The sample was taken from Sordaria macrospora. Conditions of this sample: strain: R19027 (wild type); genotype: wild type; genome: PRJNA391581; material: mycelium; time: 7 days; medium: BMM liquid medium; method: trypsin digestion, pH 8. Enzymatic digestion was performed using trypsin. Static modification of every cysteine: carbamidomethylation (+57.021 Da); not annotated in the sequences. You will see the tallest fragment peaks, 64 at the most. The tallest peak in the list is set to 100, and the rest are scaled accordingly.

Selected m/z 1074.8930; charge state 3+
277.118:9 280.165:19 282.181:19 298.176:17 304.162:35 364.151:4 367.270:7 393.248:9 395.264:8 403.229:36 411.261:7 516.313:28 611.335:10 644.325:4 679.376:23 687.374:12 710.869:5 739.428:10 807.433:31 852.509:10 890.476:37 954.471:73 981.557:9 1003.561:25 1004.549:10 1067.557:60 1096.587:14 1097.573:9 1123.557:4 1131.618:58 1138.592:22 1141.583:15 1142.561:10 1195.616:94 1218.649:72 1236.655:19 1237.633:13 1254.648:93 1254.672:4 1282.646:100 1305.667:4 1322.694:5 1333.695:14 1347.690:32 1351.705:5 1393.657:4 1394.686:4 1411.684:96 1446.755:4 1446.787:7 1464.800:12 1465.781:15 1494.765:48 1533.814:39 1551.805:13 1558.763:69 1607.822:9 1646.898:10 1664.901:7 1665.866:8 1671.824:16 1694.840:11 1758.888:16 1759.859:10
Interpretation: IPALTDKLEDGTPISLFESGAIM[Oxidation]QYLVER
Confidence: near certain, 99%
Modifications: oxidation on M23; Chemical formula: C144H232N34O47S; Calculated monoisotopic mass: 3221.6530 Da; Mass error: +1.3 ppm; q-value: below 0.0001; Protein: Glutathione S-transferase (SMACR_04477, A0A8S9A1Q6); Position in protein: 58-86; Precursor neutral mass: 3221.657 Da; Order not shown by the fragments: I1-A3, T5-D6, G11-T12, E28-R29
Peak identities: 304.162 is y(2), 403.229 is y(3), 516.313 is y(4), 679.376 is y(5), 807.433 is y(6), 954.471 is y(7), 1067.557 is y(8), 1138.592 is y(9), 1195.616 is y(10), 1282.646 is y(11), 1411.684 is y(12), 1558.763 is y(13), 1671.824 is y(14), 1758.888 is y(15), 282.181 is b(3), 395.264 is b(4), 611.335 is b(6), 739.428 is b(7), 852.509 is b(8), 981.557 is b(9), 1096.587 is b(10), 1254.648 is b(12), 1351.705 is b(13), 1464.800 is b(14), 1551.805 is b(15), 1664.901 is b(16), 890.476 is y(7)-64, 1003.561 is y(8)-64, 1131.618 is y(10)-64, 1218.649 is y(11)-64, 1347.690 is y(12)-64, 1393.657 is y(12)-18, 1494.765 is y(13)-64, 1236.655 is b(12)-18, 1237.633 is b(12)-17, 1333.695 is b(13)-18, 1446.787 is b(14)-18, 1533.814 is b(15)-18, 1646.898 is b(16)-18, 367.270 is a(4), 277.118 is internal FE, 280.165 is internal PIS-18, 298.176 is internal PIS, 364.151 is internal FES, 411.261 is internal PISL, 687.374 is internal PISLFE